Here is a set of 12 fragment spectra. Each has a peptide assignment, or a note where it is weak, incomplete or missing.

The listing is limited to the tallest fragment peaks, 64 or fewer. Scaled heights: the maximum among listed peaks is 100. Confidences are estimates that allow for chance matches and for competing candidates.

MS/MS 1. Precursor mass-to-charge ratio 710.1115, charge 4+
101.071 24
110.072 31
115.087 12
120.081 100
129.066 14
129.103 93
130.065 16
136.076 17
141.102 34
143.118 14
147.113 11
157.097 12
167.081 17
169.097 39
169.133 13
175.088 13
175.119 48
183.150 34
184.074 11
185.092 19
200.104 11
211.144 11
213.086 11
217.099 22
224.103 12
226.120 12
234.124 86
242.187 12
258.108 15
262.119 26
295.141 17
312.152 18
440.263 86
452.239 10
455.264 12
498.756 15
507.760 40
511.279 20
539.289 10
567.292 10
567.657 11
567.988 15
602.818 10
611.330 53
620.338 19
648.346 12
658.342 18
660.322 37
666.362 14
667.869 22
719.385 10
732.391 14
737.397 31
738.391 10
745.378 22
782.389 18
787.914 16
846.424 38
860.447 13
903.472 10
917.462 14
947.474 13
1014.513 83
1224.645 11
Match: LSQHTVAPSVGAQELPSFGAPRS(ph)PPAR
Probability: 0.65
Also possible: LSQHTVAPSVGAQELPS(ph)FGAPRSPPAR (0.25)
Annotation for the first candidate: immonium Q (101.071) | immonium H (110.072) | immonium F (120.081) | y1 (175.119) | int GAP (226.120) | b3-NH3 (312.152) | y4 (440.263) | b9-H2O^2 (452.239) | b11^2 (539.289) | b5 (567.292) | y12-H3PO4^2 (611.330) | b6-H2O (648.346) | y12^2 (660.322) | b6 (666.362) | y13-H3PO4^2 (667.869) | b7-H2O (719.385) | y14-H3PO4^2 (732.391) | b7 (737.397) | y17-H3PO4^2 (860.447) | b9-H2O (903.472)

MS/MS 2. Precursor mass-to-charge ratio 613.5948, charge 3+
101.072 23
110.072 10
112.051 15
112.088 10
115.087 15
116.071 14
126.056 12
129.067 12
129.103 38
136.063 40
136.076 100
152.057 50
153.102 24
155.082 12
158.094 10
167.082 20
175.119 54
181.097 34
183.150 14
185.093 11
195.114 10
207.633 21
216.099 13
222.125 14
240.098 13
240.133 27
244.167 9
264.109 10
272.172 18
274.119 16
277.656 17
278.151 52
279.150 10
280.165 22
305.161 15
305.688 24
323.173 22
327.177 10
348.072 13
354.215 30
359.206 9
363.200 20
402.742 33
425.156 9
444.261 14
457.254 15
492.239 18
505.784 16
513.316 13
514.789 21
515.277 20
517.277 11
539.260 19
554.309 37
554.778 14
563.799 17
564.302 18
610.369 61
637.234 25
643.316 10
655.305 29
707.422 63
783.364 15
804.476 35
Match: TRS(ph)PDYQQQYESTR
Probability: 0.75
Also possible: T(ph)RSPDYQQQYESTR (0.20)
Annotation for the first candidate: immonium Q (101.072) | immonium R-NH3 (112.088) | immonium Y (136.076) | y1-NH3 (158.094) | y1 (175.119) | b3-H3PO4 (327.177) | y3 (363.200) | b3 (425.156) | y4 (492.239) | b5-H3PO4 (539.260) | b5 (637.234) | y5 (655.305) | y6 (783.364)

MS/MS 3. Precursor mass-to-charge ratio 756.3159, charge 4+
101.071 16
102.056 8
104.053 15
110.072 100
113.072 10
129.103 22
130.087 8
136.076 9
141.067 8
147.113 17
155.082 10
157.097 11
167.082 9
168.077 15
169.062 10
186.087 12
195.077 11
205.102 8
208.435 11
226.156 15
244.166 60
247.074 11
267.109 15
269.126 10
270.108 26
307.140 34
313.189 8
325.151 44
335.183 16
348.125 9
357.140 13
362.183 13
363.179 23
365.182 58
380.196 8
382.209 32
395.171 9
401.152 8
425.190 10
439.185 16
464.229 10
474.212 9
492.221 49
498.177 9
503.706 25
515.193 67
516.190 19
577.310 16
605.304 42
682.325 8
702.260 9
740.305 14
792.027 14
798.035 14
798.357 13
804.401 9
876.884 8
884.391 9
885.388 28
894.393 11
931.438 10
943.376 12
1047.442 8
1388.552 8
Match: QGTMDPGAHELPGSDTEDHYSDAISS(ph)PK
Probability: 0.85
Also possible: nothing close
Bonds covered: 7 of 27
Annotation: a1 (101.071) | immonium E (102.056) | immonium M (104.053) | immonium H (110.072) | y1-H2O (129.103) | y1-NH3 (130.087) | immonium Y (136.076) | y1 (147.113) | int PG (155.082) | y3-H3PO4^2 (157.097) | b2-H2O (168.077) | b2-NH3 (169.062) | b2 (186.087) | y2-H2O (226.156) | y2 (244.166) | int MD (247.074) | int HE (267.109) | b3-H2O (269.126) | b3-NH3 (270.108) | y3-H3PO4 (313.189) | int TMD (348.125) | int PGSD (357.140) | int HEL-H2O (362.183) | int PGAH (363.179) | int HEL (380.196) | int GAHE (395.171) | b4-NH3 (401.152) | b9-H2O^2 (439.185) | int PGAHE (492.221) | b10-H2O^2 (503.706) | b5-H2O (515.193) | int PGAHEL (605.304) | y6 (682.325) | b8-H2O (740.305) | y8 (884.391) | y17-H3PO4^2 (894.393) | y17^2 (943.376) | y9 (1047.442)

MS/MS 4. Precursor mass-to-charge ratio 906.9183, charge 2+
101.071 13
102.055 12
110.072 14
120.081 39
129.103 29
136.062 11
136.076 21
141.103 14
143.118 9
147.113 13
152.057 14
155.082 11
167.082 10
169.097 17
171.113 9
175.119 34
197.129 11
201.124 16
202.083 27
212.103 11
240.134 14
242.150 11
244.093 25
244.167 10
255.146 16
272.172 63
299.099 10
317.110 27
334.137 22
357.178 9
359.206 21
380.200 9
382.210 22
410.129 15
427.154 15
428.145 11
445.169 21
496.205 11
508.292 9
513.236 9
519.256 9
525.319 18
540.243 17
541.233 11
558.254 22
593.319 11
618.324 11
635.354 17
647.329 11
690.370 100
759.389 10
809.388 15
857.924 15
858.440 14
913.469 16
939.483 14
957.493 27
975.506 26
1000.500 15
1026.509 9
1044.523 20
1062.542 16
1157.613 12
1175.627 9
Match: SNDQLLSPTS(ph)PPHSPR
Probability: 0.85
Also possible: SNDQLLS(ph)PTSPPHSPR (0.10)
Bonds covered: 9 of 15
Annotation for the first candidate: immonium Q (101.071) | immonium H (110.072) | y1 (175.119) | int LS (201.124) | b2 (202.083) | int QL (242.150) | int DQ (244.093) | y2-NH3 (255.146) | y2 (272.172) | b3-H2O (299.099) | b3 (317.110) | int DQL (357.178) | y3 (359.206) | b4-H2O (427.154) | b4-NH3 (428.145) | b4 (445.169) | b5-H2O (540.243) | b5 (558.254) | y5 (593.319) | y6 (690.370) | y7-H3PO4 (759.389) | precursor-H3PO4^2 (857.924) | y9-H3PO4 (957.493) | y10-H3PO4 (1044.523) | y11-H3PO4 (1157.613)

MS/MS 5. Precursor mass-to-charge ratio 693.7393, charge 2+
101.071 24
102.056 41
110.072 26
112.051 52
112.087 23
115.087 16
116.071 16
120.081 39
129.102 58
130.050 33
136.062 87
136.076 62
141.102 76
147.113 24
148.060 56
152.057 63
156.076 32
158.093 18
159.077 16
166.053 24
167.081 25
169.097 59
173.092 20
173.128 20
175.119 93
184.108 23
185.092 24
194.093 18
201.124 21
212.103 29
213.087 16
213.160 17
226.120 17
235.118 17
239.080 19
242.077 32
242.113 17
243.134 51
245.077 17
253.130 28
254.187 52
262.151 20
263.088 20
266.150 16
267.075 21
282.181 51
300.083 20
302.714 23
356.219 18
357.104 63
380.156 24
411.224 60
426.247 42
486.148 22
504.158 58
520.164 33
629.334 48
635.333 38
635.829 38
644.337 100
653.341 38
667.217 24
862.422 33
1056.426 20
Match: S(ph)VIELYGS(ph)DDE
Probability: 0.90
Also possible: S(ph)VIELY(ph)GSDDE (0.05)
Bonds covered: 4 of 10
Annotation for the first candidate: immonium E (102.056) | y1-H2O (130.050) | immonium Y (136.076) | y1 (148.060) | b2-H3PO4 (169.097) | a2 (239.080) | y2-H2O (245.077) | y2 (263.088) | b2 (267.075) | b3-H3PO4 (282.181) | int IEL (356.219) | b3 (380.156) | b4-H3PO4 (411.224) | y5-H3PO4 (504.158) | y6-H3PO4 (667.217)

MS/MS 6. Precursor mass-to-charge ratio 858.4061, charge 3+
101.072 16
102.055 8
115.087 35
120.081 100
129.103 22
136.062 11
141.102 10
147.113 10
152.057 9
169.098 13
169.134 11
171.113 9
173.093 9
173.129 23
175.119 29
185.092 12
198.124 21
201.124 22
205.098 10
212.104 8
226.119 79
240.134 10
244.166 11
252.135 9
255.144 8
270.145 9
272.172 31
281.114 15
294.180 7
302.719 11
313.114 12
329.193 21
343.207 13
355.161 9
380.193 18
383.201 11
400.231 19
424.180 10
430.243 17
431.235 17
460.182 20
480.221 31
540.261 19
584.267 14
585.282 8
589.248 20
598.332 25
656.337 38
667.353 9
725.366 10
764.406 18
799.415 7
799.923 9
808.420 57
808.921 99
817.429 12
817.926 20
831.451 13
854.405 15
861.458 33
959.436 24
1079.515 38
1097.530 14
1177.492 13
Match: APTITIDTTAVSPQPQES(ph)PESAPR
Probability: 0.90
Also possible: nothing close
Bonds covered: 8 of 23
Annotation: immonium Q (101.072) | immonium E (102.055) | a2 (141.102) | b2 (169.098) | y1 (175.119) | b3-H2O (252.135) | y2-NH3 (255.144) | b3 (270.145) | y2 (272.172) | y3 (343.207) | int PQE (355.161) | y4 (430.243) | y10-H3PO4^2 (540.261) | y10^2 (589.248) | y6 (656.337) | y8-H3PO4 (854.405) | y10-H3PO4 (1079.515) | y10 (1177.492)

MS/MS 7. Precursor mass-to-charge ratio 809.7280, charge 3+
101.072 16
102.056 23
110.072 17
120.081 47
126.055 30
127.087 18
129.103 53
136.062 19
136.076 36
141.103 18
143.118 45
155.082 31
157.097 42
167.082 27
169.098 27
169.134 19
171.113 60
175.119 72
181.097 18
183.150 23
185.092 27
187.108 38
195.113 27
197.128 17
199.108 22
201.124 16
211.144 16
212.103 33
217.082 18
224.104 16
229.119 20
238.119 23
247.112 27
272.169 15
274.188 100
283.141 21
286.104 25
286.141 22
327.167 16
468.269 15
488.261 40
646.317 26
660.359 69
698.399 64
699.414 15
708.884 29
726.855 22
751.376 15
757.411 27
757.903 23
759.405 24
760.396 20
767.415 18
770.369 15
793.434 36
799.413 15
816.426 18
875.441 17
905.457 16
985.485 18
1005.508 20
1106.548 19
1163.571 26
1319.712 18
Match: GVEMNAITPPPPSSALS(ph)PLGAAGGR
Probability: 0.85
Also possible: nothing close
Bonds covered: 5 of 24
Annotation: immonium E (102.056) | a2 (129.103) | b2 (157.097) | y1 (175.119) | b3 (286.141) | y6 (488.261) | y15-H3PO4^2 (660.359) | y8 (698.399) | y16-H3PO4^2 (708.884) | y17-H3PO4^2 (757.411) | y9-H3PO4 (767.415) | y15-H3PO4 (1319.712)

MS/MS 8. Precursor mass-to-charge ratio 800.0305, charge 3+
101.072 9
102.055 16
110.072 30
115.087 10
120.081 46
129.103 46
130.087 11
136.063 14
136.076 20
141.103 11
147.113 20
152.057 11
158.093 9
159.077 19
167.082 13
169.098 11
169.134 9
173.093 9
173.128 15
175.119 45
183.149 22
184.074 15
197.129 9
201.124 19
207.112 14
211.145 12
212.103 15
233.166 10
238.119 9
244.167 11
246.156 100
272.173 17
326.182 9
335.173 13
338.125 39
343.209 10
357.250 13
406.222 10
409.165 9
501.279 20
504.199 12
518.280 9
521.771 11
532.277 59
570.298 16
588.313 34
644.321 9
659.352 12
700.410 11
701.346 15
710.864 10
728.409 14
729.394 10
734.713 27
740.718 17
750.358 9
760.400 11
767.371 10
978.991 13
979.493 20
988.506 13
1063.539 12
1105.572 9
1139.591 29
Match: S(ph)FSSPRPPRS(ph)PPPTVTWDAR
Probability: 0.50
Also possible: SFSS(ph)PRPPRS(ph)PPPTVTWDAR (0.25); SFS(ph)SPRPPRS(ph)PPPTVTWDAR (0.10)
Annotation for the first candidate: immonium F (120.081) | y1-NH3 (158.093) | y1 (175.119) | y2 (246.156) | y9^2 (521.771) | y10^2 (570.298) | b6-H3PO4 (644.321) | precursor-H3PO4^3 (767.371) | y10 (1139.591)

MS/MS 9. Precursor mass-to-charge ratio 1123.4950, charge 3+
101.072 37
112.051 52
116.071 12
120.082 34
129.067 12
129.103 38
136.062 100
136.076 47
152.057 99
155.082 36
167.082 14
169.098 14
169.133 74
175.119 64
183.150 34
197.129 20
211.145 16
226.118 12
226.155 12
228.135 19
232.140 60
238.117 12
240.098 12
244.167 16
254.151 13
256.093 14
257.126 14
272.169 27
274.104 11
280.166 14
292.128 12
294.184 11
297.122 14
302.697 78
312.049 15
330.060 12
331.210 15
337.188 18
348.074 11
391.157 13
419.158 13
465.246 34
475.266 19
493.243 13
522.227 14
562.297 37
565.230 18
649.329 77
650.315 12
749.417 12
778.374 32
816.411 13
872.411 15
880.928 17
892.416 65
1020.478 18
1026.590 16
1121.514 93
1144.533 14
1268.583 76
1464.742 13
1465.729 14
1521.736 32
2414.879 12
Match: ADSYQGS(ph)PTQS(ph)PIVQQGPVFTQNESSGSVGR
Probability: 0.70
Also possible: ADSYQGS(ph)PT(ph)QSPIVQQGPVFTQNESSGSVGR (0.10); ADSYQGSPT(ph)QS(ph)PIVQQGPVFTQNESSGSVGR (0.10)
Annotation for the first candidate: immonium Q (101.072) | immonium F (120.082) | immonium Y (136.076) | int GP (155.082) | int PV-CO (169.133) | y1 (175.119) | int PI-CO (183.150) | int PV (197.129) | int PI (211.145) | int VQ (228.135) | y2 (232.140) | int GPV (254.151) | b3-H2O (256.093) | int QQ (257.126) | b3 (274.104) | int YQ (292.128) | y3 (331.210) | b4-H2O (419.158) | y5 (475.266) | y6 (562.297) | b5 (565.230) | y7 (649.329) | y8 (778.374) | y17-NH3^2 (880.928) | y9 (892.416) | y10 (1020.478) | y11 (1121.514) | y12 (1268.583) | y15 (1521.736)

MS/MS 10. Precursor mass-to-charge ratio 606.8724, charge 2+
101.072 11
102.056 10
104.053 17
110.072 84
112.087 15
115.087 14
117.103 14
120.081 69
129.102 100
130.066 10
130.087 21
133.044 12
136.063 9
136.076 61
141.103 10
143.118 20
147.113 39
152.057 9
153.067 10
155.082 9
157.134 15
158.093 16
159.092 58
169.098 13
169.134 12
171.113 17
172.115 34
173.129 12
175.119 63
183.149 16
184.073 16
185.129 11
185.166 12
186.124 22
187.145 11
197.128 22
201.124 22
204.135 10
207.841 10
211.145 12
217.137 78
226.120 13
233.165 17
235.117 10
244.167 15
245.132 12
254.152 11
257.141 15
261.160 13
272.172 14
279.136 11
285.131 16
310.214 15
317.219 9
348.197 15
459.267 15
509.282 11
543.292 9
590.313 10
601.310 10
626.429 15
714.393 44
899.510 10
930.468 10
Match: MIGTLAPVILGK
Probability: 0.90
Also possible: nothing close
Bonds covered: 5 of 11
Annotation: immonium M (104.053) | y1-H2O (129.102) | y1-NH3 (130.087) | y1 (147.113) | y2-H2O (186.124) | y2 (204.135) | a2 (217.137) | b2 (245.132) | y3 (317.219) | y6 (626.429)

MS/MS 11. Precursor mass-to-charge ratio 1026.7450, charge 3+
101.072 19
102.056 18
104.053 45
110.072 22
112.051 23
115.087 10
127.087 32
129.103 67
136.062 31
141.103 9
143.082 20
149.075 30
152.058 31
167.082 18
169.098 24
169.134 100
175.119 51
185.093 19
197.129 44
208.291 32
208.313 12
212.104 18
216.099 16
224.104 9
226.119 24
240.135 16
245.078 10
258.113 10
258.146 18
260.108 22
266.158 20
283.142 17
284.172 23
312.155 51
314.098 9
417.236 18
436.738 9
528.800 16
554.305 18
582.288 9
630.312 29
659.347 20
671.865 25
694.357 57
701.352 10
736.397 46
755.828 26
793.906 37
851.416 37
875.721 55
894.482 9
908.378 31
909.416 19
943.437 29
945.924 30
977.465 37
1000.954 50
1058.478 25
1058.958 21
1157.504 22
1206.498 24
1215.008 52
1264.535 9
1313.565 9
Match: SGLPVDS(ph)EDDS(ph)DDDENATALGRPTNTAR
Probability: 0.85
Also possible: nothing close
Bonds covered: 9 of 27
Annotation: immonium E (102.056) | y1 (175.119) | b3-H2O (240.135) | b3 (258.146) | int PVD (312.155) | y8^2 (436.738) | y10^2 (528.800) | y6 (659.347) | y13^2 (671.865) | y14^2 (736.397) | y15^2 (793.906) | y16^2 (851.416) | y18-H3PO4^2 (943.437) | y19-H3PO4^2 (1000.954) | y20-H3PO4^2 (1058.478) | y22-H3PO4^2 (1206.498)

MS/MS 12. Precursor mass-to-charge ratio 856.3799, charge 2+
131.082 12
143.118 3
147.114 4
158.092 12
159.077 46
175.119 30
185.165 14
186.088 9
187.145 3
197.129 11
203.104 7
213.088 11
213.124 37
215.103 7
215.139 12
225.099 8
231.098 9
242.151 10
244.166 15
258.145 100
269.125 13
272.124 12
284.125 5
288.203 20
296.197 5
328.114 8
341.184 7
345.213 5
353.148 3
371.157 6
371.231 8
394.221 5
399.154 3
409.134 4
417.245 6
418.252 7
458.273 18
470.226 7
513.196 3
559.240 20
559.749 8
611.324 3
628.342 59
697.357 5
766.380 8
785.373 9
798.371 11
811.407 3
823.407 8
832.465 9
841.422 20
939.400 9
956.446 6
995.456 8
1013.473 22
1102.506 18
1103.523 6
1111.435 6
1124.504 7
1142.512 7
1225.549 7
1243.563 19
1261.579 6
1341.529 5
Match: SAVITEGDGSS(ph)PNELR
Probability: 0.95
Also possible: nothing close
Bonds covered: 9 of 15
Annotation: a2 (131.082) | y1-NH3 (158.092) | b2 (159.077) | y1 (175.119) | int IT-CO (187.145) | int IT-H2O (197.129) | int TE-CO (203.104) | int TE-H2O (213.088) | int IT (215.139) | int TE (231.098) | b3 (258.145) | y2 (288.203) | b4 (371.231) | y3 (417.245) | y5-NH3 (611.324) | y5 (628.342) | y6-H3PO4 (697.357) | y8-H3PO4 (841.422) | y8 (939.400) | y9-H3PO4 (956.446) | y10-H3PO4 (1013.473) | y10 (1111.435) | y11-H3PO4 (1142.512) | y12-H3PO4 (1243.563) | y12 (1341.529)

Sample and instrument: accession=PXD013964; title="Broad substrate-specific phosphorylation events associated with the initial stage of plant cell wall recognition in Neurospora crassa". Sample: Neurospora crassa. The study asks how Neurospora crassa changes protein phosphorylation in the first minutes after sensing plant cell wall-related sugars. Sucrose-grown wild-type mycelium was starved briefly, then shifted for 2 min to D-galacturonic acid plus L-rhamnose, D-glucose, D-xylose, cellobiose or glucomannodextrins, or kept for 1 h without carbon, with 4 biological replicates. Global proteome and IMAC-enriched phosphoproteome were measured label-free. The proteins had been digested by trypsin. Acquisition instrument: Q Exactive.